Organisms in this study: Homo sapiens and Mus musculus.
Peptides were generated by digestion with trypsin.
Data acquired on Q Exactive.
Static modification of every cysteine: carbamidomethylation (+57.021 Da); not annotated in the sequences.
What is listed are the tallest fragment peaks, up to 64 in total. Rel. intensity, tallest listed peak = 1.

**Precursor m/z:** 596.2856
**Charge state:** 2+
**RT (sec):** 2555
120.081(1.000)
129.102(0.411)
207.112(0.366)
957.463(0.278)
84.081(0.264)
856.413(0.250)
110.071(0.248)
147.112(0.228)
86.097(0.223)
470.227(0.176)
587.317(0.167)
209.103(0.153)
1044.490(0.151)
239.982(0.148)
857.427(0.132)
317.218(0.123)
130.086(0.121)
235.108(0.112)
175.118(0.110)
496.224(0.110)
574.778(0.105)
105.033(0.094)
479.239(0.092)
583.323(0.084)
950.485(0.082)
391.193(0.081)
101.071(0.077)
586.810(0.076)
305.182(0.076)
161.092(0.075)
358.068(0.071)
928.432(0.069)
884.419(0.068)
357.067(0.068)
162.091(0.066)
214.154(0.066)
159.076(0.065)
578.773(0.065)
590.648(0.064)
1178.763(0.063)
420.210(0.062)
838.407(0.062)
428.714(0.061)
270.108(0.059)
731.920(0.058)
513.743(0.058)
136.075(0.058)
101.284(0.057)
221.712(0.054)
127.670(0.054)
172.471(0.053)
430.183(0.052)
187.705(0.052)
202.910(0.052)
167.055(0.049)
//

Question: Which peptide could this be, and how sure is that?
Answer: FSTGTDEHGLK, very high, 99%

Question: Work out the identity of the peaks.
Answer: 147.112 y(1) | 317.218 y(3) | 583.323 y(5) | 856.413 y(8) | 428.714 y(8) 2+ | 957.463 y(9) | 479.239 y(9) 2+ | 1044.490 y(10) | 235.108 b(2) | 129.102 y(1)-H2O | 130.086 y(1)-NH3 | 391.193 y(7)-H2O 2+ | 838.407 y(8)-H2O | 470.227 y(9)-H2O 2+ | 513.743 y(10)-H2O 2+ | 207.112 a(2) | 159.076 int. TG | 84.081 immonium K-NH3 | 86.097 immonium L/I | 110.071 immonium H | 120.081 immonium F

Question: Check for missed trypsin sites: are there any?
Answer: No missed sites.